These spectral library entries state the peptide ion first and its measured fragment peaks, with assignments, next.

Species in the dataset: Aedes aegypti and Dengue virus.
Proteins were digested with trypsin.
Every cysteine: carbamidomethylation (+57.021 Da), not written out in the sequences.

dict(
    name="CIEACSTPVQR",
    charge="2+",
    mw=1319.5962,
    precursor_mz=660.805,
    mz=np.array([97.456, 101.071, 102.055, 110.071, 126.055, 127.086, 128.070, 129.102, 130.086, 133.043, 136.075, 136.304, 138.054, 138.065, 144.065, 147.112, 150.054, 155.117, 161.037, 169.133, 171.112, 173.128, 175.118, 183.113, 183.149, 185.090, 186.075, 195.088, 201.105, 201.123, 204.085, 213.087, 226.116, 229.100, 229.119, 246.126, 248.159, 258.144, 261.154, 265.117, 274.121, 282.107, 284.125, 293.112, 303.144, 303.177, 309.106, 320.170, 341.145, 342.221, 376.184, 403.163, 482.271, 499.297, 546.266, 600.346, 632.310, 636.311, 644.209, 649.286, 687.375, 786.355, 847.404, 918.442, 953.580, 954.584, 1029.469, 1030.450, 1047.487, 1180.053]),
    RelativeIntensity=np.array([0.02, 0.02, 0.07, 0.31, 0.08, 0.02, 0.02, 0.48, 0.11, 0.16, 0.14, 0.02, 0.03, 0.02, 0.08, 0.15, 0.03, 0.06, 0.06, 0.02, 0.02, 0.03, 0.16, 0.03, 0.02, 0.02, 0.08, 0.02, 0.03, 0.03, 0.07, 0.03, 0.03, 0.06, 0.02, 1.00, 0.02, 0.03, 0.07, 0.04, 0.24, 0.02, 0.02, 0.02, 0.10, 0.02, 0.02, 0.07, 0.10, 0.02, 0.02, 0.14, 0.03, 0.21, 0.10, 0.08, 0.08, 0.02, 0.02, 0.02, 0.22, 0.02, 0.29, 0.31, 0.10, 0.12, 0.06, 0.03, 0.51, 0.02]),
    assignment=["", "imm. Q", "imm. E", "", "", "", "", "", "", "a1", "", "", "", "", "", "", "", "", "", "", "", "", "y1", "", "", "", "", "", "", "", "", "", "", "", "", "a2", "", "", "", "", "b2", "", "", "", "", "y2", "", "", "", "", "", "b3", "y4-NH3", "y4", "", "y5", "", "", "", "", "y6", "", "y7", "y8", "", "", "y9-H2O", "y9-NH3", "y9", ""]
)
Estimated confidence: very strong, 99%